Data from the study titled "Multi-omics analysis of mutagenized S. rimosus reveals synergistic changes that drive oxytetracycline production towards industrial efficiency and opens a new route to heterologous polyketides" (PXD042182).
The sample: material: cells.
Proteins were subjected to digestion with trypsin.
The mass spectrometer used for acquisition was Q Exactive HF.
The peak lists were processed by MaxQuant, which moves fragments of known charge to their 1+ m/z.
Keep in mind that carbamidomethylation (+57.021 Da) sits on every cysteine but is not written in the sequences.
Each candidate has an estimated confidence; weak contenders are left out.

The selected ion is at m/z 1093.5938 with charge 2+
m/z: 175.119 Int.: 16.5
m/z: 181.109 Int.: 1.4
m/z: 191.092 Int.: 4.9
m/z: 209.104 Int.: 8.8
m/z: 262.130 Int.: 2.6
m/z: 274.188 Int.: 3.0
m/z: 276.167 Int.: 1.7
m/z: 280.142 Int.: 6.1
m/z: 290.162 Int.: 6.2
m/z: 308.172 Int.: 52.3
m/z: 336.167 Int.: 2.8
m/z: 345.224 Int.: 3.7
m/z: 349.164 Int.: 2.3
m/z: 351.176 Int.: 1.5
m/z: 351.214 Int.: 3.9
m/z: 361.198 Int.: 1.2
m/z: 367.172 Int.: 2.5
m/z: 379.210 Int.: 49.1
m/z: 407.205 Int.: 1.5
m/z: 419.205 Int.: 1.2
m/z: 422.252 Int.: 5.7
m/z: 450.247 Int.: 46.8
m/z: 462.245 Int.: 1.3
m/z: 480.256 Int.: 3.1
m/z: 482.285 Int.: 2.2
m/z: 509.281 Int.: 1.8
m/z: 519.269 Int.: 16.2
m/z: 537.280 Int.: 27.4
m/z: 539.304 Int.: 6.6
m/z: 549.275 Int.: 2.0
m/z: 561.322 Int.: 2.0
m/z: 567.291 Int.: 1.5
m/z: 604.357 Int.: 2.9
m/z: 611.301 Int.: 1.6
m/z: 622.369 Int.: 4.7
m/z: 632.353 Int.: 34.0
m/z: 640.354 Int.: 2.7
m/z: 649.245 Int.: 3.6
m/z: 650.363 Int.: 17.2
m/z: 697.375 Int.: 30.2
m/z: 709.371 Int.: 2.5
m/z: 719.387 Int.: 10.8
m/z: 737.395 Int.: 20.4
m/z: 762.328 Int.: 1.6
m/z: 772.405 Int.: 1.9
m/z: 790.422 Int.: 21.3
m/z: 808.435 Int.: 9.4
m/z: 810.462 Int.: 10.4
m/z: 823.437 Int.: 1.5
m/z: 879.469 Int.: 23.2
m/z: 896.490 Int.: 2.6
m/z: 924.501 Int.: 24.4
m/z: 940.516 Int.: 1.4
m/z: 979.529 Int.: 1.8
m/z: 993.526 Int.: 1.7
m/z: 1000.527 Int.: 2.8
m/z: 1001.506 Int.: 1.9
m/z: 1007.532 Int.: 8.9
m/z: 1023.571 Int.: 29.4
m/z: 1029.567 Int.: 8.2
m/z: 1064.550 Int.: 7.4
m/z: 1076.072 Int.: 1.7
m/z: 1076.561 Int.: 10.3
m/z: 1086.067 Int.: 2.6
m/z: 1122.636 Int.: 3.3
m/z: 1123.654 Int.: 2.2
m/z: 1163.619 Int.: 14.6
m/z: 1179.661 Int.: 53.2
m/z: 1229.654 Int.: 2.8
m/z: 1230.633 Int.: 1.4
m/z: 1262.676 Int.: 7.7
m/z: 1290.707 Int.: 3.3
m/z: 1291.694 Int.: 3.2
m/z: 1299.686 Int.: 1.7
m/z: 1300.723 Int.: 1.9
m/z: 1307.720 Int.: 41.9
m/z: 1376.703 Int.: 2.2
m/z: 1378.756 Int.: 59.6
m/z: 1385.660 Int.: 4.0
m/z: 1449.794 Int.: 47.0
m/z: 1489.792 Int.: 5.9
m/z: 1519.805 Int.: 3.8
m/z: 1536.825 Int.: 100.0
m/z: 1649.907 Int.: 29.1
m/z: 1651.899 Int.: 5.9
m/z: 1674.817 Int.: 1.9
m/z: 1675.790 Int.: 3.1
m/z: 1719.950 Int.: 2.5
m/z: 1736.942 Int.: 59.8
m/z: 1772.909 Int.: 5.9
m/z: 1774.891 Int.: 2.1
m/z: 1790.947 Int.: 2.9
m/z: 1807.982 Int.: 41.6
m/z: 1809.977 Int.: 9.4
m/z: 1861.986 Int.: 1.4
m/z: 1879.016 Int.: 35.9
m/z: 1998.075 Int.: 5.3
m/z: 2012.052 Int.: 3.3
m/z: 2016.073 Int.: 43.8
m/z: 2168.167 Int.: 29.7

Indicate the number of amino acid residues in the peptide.
23 residues in total.

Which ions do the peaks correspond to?
175.119 → y(1) +R
274.188 → y(2) +V
345.224 → y(3) +A
482.285 → y(4) +H
539.304 → y(5) +G
640.354 → y(6) +T
697.375 → y(7) +G
810.462 → y(8) +I
924.501 → y(9) +N
1023.571 → y(10) +V
1122.636 → y(11) +V
1179.661 → y(12) +G
1307.720 → y(13) +Q
1378.756 → y(14) +A
1449.794 → y(15) +A
1536.825 → y(16) +S
1649.907 → y(17) +L
1736.942 → y(18) +S
1807.982 → y(19) +A
1879.016 → y(20) +A
2016.073 → y(21) +H
308.172 → b(3) +AVH
379.210 → b(4) +A
450.247 → b(5) +A
537.280 → b(6) +S
650.363 → b(7) +L
737.395 → b(8) +S
808.435 → b(9) +A
879.469 → b(10) +A
1007.532 → b(11) +Q
1064.550 → b(12) +G
1163.619 → b(13) +V
1262.676 → b(14) +V
2012.052 → b(22)
1519.805 → y(16)-17
1790.947 → y(19)-17
1861.986 → y(20)-17
1998.075 → y(21)-18
290.162 → b(3)-18
361.198 → b(4)-18
519.269 → b(6)-18
632.353 → b(7)-18
719.387 → b(8)-18
790.422 → b(9)-18
351.214 → a(4)
422.252 → a(5)
509.281 → a(6)
622.369 → a(7)
979.529 → a(11)
181.109 → internal HA-28
209.104 → internal HA
280.142 → internal HAA
367.172 → internal HAAS

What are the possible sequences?
AVHAASLSAAQGVVNIGTGHAVR (0.99)

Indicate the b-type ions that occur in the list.
b3, b4, b5, b6, b7, b8, b9, b10, b11, b12, b13, b14 and b22.

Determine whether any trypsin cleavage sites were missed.
Count: 0.

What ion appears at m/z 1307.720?
m/z 1307.720 = y(13); the last 13 residues (QGVVNIGTGHAVR), charge 1+.